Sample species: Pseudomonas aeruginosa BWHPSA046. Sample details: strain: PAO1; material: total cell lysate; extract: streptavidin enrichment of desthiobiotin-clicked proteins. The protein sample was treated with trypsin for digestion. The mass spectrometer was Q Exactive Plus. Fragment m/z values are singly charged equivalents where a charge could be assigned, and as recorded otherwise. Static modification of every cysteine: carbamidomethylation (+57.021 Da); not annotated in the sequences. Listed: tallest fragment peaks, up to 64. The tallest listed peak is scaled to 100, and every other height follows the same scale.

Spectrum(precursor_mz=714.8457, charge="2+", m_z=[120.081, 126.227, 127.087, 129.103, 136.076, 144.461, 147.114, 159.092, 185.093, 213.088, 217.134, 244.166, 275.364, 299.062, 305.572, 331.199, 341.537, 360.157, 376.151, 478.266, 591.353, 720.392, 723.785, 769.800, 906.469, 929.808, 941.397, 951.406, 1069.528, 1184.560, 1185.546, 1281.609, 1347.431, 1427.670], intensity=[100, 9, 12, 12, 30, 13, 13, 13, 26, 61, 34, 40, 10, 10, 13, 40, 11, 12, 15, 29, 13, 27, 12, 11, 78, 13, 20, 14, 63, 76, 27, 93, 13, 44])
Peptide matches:
1) FPDYWELFSPK (high, 99%)
Chemical formula: C72H93N13O18
Error: +0.5 ppm
Explained intensity: 81%
Bonds covered: 10 of 10
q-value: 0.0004
Measured neutral mass: 1427.677 Da
Order not fixed by the main ion series: none
Marked peaks: 147.114 [y1], 244.166 [y2], 331.199 [y3], 478.266 [y4], 591.353 [y5], 720.392 [y6], 906.469 [y7], 1069.528 [y8], 1184.560 [y9], 1281.609 [y10], 360.157 [b3], 951.406 [b7], 1185.546 [b9], 129.103 [y1-H2O], 217.134 [a2], 185.093 [int. SP], 213.088 [int. PD], 376.151 [int. PDY], 120.081 [immonium F], 136.076 [immonium Y], 159.092 [immonium W]